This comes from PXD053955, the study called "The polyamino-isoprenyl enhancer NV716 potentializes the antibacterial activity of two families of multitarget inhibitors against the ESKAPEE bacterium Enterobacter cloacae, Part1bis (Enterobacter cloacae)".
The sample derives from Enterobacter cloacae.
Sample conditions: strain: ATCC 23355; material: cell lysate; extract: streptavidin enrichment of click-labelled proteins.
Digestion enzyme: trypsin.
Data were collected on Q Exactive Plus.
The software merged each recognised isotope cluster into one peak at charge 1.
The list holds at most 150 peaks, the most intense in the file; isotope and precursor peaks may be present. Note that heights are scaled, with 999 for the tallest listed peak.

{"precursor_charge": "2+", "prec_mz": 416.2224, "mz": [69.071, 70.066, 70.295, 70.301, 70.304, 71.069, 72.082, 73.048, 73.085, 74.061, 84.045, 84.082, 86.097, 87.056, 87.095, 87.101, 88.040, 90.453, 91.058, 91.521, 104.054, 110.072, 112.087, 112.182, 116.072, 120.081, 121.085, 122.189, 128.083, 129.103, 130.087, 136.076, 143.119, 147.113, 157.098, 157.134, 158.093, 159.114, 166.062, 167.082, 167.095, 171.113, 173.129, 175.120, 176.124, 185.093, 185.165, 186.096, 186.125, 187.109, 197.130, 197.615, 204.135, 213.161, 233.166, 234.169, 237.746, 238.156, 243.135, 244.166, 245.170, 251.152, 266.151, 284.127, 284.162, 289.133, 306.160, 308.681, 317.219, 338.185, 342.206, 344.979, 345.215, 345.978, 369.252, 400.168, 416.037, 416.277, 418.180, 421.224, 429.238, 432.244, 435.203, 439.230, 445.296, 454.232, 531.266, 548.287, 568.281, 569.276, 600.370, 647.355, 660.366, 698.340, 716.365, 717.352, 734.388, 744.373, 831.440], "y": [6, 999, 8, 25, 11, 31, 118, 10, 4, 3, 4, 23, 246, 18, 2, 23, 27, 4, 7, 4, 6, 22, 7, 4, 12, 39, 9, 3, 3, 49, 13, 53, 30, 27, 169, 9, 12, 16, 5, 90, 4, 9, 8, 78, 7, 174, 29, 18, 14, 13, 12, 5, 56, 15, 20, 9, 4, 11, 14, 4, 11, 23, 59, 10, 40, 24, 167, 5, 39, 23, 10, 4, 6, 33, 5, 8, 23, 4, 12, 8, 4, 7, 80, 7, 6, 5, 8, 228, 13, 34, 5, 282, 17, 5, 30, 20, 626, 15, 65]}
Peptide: PSVIEMR
Confidence: almost certain, 99%
Competing matches: n/a
Modifications: none; Chemical formula: C35H62N10O11S; Error: -2.1 ppm; Share of listed intensity explained: 79%; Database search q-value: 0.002; Precursor neutral mass: 830.430 Da
Annotated peaks: immonium P (70.066); immonium V (72.082); immonium V isotope (73.085); immonium E-18 (84.045); immonium L/I (86.097); immonium L/I isotope (87.101); immonium M (104.054); immonium R-17 (112.087); a2 (157.098); y1-17 (158.093); internal SV-28 (159.114); b2-18 (167.082); y1 (175.120); y1 isotope (176.124); b2 (185.093); internal VI-28 (185.165); b2 isotope (186.096); internal SV (187.109); internal VI (213.161); internal IE (243.135); b3-18 (266.151); b3 (284.162); y2-17 (289.133); y2 (306.160); internal VIE (342.206); y3-17 (418.180); internal SVIE (429.238); y3 (435.203); y4-17 (531.266); y4 (548.287); y5 (647.355); y6 (734.388); precursor (831.440)